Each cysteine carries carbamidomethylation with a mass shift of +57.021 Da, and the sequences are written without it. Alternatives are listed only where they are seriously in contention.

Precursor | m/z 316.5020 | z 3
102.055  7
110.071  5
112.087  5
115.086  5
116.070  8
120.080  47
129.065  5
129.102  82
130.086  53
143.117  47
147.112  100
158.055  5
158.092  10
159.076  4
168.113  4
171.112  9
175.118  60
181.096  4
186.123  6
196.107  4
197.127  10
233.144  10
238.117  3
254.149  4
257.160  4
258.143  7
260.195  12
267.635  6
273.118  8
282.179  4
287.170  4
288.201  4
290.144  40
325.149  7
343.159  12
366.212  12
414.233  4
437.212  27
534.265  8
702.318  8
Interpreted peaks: y1 +R at 175.118, y2 +D at 290.144, y3 +F at 437.212, y4 +P at 534.265, y4++ at 267.635, b4 at 414.233, y1-NH3 at 158.092, y2-NH3 at 273.118, y6-H2O at 702.318, imm. E at 102.055, imm. R-NH3 at 112.087, imm. F at 120.080
Assignment: VKGEPFDR
How sure: probable
Share of listed intensity explained: 35%; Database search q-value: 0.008; Order not shown by the fragments: V1-E4

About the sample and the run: The protein sample was treated with trypsin for digestion. Note that the data were acquired on Q Exactive HF with HCD fragmentation.